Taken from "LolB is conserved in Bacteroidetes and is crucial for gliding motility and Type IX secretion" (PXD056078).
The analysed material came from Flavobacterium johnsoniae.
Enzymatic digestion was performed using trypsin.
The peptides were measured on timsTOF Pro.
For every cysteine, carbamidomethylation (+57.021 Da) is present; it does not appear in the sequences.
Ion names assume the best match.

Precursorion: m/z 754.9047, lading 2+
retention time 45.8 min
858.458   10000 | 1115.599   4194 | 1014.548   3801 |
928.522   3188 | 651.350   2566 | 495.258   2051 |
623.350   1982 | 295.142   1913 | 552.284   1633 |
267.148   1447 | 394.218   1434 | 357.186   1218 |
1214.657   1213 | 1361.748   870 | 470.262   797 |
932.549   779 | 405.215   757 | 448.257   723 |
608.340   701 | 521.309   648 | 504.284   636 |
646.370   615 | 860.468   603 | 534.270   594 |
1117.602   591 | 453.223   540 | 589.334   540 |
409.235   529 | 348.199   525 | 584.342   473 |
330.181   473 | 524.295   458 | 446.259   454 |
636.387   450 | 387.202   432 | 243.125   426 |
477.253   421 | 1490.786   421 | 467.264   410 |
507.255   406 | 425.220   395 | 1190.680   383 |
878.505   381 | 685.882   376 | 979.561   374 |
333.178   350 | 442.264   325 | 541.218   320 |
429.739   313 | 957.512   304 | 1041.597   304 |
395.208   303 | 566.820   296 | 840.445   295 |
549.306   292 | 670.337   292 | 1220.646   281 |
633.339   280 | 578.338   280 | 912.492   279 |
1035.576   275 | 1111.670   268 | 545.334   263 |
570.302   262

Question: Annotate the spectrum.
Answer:
a_2 267.148
b_2 295.142
y_3 333.178
b_3 394.218
int. FVTG 405.215
y_8^2 429.739
y_4 446.259
a_4 467.264
y_9-18^2 470.262
b_4-18 477.253
b_4 495.258
b_5-18 534.270
y_5 545.334
y_11-18^2 549.306
b_5 552.284
b_6-18 633.339
y_6 646.370
b_6 651.350
y_8-18 840.445
y_8 858.458
y_9 957.512
y_10 1014.548
y_11 1115.599
y_12 1214.657
y_13 1361.748

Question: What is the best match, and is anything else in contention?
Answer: FFVTGVPDTVLGEK
Confidence: 99%

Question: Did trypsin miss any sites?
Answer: No.

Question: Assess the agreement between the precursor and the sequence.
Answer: Compared with the calculated m/z (754.9034), the error amounts to +1.7 ppm.

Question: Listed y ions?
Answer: y3, y4, y5, y6, y8, y9, y10, y11, y12 and y13.